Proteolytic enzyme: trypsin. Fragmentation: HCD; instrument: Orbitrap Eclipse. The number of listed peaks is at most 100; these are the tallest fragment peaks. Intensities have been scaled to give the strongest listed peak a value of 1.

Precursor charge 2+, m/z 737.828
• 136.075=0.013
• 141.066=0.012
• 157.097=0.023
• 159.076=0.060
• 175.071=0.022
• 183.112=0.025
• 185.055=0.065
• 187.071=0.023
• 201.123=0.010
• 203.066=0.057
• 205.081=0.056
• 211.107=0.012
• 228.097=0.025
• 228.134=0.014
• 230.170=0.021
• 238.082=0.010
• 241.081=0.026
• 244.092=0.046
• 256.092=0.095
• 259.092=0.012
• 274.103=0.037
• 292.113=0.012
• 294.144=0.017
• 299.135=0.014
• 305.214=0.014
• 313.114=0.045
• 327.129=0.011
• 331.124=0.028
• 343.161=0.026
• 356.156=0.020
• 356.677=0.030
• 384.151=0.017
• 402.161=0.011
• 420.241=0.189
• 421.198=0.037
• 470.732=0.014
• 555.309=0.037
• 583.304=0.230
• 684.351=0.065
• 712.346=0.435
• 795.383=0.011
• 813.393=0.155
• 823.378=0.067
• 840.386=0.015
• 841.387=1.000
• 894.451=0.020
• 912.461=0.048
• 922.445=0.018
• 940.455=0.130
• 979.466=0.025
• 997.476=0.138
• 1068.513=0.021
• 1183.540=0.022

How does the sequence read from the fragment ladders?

The precursor has m/z 737.828 and charge 2+, which gives a neutral mass of 1473.641 Da.

Take a proton (1.007) as the start and read the b series from the N-terminus:
b1 420.241: +419.234 = D with the terminal +304.21
b2 583.304: +163.063 = Y
b3 712.346: +129.042 = E
b4 841.387: +129.041 = E
b5 940.455: +99.068 = V
b6 997.476: +57.021 = G
b7 1068.513: +71.037 = A
b8 1183.540: +115.027 = D
Step from the last b ion to MH+ less water: 273.10 = a gap that fits C(+57.02) + L/I, or S + W (order open)

Putting the steps together: [TMTpro]-DYEEVGAD[gap 273.10]. This is not a full sequence.

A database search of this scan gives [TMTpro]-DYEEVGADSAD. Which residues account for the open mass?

273.10 Da is SAD, whose residues add up to 273.096.
Calculated mass 1473.643 Da; observed 1473.641 Da.

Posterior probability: 99%
Fragment matches: 205.081: y2, 292.113: y3, 420.241: b1, 583.304: b2, 712.346: b3, 841.387: b4, 940.455: b5, 997.476: b6, 1068.513: b7, 1183.540: b8, 187.071: y2-H2O, 274.103: y3-H2O, 823.378: b4-H2O, 922.445: b5-H2O, 979.466: b6-H2O, 555.309: a2, 684.351: a3, 813.393: a4, 912.461: a5, 141.066: internal-SA-H2O, 157.097: internal-VG, 159.076: internal-SA, 175.071: internal-DS-CO, 185.055: internal-DS-H2O, 203.066: internal-DS, 228.134: internal-VGA, 241.081: internal-EE-H2O, 244.092: internal-GAD, 259.092: internal-EE, 331.124: internal-GADS, 343.161: internal-VGAD, 136.075: Imm-Y, 305.214: tag ion